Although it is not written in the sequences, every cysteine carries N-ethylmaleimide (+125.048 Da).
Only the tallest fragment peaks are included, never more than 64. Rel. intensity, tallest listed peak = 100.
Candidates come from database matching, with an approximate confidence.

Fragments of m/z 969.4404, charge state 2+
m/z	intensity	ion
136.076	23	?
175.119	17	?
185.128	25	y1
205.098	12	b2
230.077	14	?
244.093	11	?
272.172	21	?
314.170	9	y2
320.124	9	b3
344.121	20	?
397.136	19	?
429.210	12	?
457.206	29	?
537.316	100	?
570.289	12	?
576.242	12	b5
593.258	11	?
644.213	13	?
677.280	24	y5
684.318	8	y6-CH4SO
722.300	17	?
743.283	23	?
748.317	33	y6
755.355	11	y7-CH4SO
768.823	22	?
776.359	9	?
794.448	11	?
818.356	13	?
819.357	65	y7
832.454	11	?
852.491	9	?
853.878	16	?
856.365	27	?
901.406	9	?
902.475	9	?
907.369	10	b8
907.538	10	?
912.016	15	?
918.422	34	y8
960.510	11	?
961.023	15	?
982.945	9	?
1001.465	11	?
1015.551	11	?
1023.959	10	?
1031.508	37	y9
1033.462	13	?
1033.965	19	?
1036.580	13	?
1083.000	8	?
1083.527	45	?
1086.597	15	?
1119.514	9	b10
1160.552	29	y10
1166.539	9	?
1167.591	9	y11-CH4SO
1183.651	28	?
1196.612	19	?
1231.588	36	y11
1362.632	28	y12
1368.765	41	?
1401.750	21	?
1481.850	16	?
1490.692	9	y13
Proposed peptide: GFDQQMAELVAASM(ox)EER(+10)
Certainty: high, 99%
Other possibilities: nothing close
Modified residues: oxidation on M14 and a heavy SILAC label on R17
Intensity explained: 33%
Backbone bonds with an ion: 13 of 16
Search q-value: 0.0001
Neutral mass: 1936.866 Da

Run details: The origin of the sample is Drosophila melanogaster. Recorded for this sample: strain: S2R+; material: cells; silac mix: Hakai knockdown (heavy) vs lacZ control knockdown (light), forward. The digestion used trypsin. The mass spectrometer used was Q Exactive Plus, with HCD as the fragmentation method.